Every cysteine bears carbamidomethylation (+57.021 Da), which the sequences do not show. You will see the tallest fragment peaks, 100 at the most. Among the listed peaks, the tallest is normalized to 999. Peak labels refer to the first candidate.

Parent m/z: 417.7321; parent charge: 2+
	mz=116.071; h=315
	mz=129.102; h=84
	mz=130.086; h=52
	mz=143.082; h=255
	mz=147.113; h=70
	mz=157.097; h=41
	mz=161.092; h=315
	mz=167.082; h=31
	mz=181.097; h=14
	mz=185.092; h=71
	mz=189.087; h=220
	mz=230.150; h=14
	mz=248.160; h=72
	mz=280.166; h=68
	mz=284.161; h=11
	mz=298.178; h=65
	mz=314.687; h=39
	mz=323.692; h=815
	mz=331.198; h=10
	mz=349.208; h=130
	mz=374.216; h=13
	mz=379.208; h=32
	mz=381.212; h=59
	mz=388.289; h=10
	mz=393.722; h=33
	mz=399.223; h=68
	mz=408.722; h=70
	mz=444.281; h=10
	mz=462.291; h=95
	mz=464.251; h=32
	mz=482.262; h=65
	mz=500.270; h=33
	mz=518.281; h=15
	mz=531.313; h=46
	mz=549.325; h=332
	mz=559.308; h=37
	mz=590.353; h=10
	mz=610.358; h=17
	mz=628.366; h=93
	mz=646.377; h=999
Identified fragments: y1+ = 147.11; y2+ = 248.16; y3+ = 349.21; y4+ = 462.29; y5+ = 549.33; y6+ = 646.38; y6++ = 323.69; y7++ = 374.22; b2+ = 189.09; y1-H2O+ = 129.10; y1-NH3+ = 130.09; y2-H2O+ = 230.15; y3-H2O+ = 331.20; y4-H2O+ = 444.28; y5-H2O+ = 531.31; y6-H2O+ = 628.37; y6-H2O++ = 314.69; a2+ = 161.09; int. PS-CO = 157.10; int. PS-H2O = 167.08; int. PS = 185.09; int. PSL-H2O = 280.17; int. PSL = 298.18; int. TPSL = 399.22; int. PSLTT = 500.27
Call: STPSLTTK
Match confidence: confident
Lower-ranked matches: none in contention
Elemental formula: C35H63N9O14 | Calculated mass: 833.4494 Da | Precursor mass error: +0.2 ppm | Matched intensity: 80% | Cleavages seen: 7 of 7 | Species: Homo sapiens | Measured neutral mass: 833.450 Da | Order not shown by the fragments: none

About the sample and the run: Organism: Homo sapiens. Enzyme: trypsin. For these spectra the fragmentation method was HCD.